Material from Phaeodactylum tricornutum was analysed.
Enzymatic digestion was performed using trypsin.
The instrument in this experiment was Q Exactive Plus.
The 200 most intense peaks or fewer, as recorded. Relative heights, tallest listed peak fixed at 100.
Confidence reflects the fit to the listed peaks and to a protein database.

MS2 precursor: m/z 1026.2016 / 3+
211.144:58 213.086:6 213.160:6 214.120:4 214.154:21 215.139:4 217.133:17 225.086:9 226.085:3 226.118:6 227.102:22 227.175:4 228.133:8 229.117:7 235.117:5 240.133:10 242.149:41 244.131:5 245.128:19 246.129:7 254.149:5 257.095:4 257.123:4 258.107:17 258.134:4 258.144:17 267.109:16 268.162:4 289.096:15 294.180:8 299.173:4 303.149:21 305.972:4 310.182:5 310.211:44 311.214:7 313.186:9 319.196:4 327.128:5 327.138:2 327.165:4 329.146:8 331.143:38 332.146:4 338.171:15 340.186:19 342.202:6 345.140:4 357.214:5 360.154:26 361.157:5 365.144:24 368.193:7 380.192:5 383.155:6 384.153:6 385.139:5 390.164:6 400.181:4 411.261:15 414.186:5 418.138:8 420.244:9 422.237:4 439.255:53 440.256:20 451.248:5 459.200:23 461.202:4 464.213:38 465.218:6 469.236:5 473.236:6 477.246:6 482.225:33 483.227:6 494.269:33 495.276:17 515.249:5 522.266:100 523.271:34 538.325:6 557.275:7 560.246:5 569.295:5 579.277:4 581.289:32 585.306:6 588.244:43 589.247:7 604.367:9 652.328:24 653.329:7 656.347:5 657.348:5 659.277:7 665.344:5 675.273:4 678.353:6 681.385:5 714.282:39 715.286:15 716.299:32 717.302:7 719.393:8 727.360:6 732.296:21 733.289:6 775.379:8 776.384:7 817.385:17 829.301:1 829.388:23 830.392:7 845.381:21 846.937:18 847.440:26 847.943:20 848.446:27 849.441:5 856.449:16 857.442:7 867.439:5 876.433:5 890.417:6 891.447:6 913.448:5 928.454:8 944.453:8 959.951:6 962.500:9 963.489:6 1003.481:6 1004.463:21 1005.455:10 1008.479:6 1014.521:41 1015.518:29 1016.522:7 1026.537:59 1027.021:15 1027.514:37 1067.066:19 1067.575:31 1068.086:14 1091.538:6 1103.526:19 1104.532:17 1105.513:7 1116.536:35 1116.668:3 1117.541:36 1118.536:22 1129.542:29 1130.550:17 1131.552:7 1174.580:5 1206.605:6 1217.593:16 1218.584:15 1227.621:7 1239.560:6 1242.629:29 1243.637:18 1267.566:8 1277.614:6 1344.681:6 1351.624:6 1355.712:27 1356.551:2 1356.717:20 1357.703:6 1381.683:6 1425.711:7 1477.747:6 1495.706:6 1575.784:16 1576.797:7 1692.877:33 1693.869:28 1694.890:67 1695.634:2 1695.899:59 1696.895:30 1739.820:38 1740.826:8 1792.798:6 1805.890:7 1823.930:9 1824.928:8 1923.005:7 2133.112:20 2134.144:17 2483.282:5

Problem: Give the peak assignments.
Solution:
y3	319.196
y4	420.244
y6	604.367
y7	719.393
y8	856.449
y10	1014.521
y11	1129.542
y12	1242.629
y13	1355.712
y16	1694.890
y17	1823.930
y18	1923.005
y20++	1067.066
b2	331.143
b3	459.200
b4	588.244
b5	675.273
b6	732.296
b7	845.381
b8	944.453
b6-H2O	714.282
a2	303.149
a4	560.246
a7	817.385
internal SGL-H2O	240.133
internal SGL	258.144
internal LVP	310.211
internal QES-H2O	327.128
internal PEI	340.186
internal IVE	342.202
internal QES	345.140
internal SGLV	357.214
internal C(+57.02)QE	418.138
internal PIVE	439.255
internal PIVEPE	665.344
internal PEILID	681.385
internal LVP M+1	311.214
b2 M+1	332.146
internal PIVE M+1	440.256
b4 M+1	589.247
b6-H2O M+1	715.286
y10 M+1	1015.518
y10 M+2	1016.522
y20++ M+1	1067.575
y11 M+1	1130.550
y11 M+2	1131.552
y12 M+1	1243.637
y13 M+1	1356.717
y16 M+1	1695.899
y16 M+2	1696.895
y17 M+1	1824.928

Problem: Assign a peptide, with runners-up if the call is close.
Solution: (+57.02)-IC(+57.02)QESGLVPIVEPEILIDGTHDLATTAK
Conf.: probable

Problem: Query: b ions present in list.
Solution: b2, b3, b4, b5, b6, b7 and b8.

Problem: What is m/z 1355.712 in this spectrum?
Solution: At m/z 1355.712 the ion is y13, which denotes the last 13 residues (LIDGTHDLATTAK), charge 1+.

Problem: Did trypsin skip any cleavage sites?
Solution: Zero missed sites.